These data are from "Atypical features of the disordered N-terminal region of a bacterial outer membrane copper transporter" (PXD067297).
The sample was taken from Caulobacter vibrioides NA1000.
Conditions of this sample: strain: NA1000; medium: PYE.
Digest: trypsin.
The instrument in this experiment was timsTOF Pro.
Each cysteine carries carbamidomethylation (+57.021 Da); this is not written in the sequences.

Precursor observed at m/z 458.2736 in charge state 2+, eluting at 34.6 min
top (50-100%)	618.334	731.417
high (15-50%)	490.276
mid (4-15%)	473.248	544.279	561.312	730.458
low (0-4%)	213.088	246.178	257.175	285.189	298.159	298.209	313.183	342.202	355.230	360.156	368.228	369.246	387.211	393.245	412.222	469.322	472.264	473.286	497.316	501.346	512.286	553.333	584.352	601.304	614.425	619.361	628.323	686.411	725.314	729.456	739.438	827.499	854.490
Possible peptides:
1. AILGAPAFR, probability 0.99
PTMs: none | Elemental formula: C43H70N12O10 | Precursor mass error: -1.2 ppm | Explained intensity: 82% | Backbone bonds with an ion: 4 of 8 | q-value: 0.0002 | Taxon: Caulobacter vibrioides | Measured neutral mass: 914.533 Da | Stretches of unproven order: A1-I2, P6-R9
Explained peaks:
ion	m/z
b3	298.209
b4	355.230
y4-H2O	472.264
y4-NH3	473.248
y4	490.276
y5	561.312
y6-NH3	601.304
y6	618.334
y7	731.417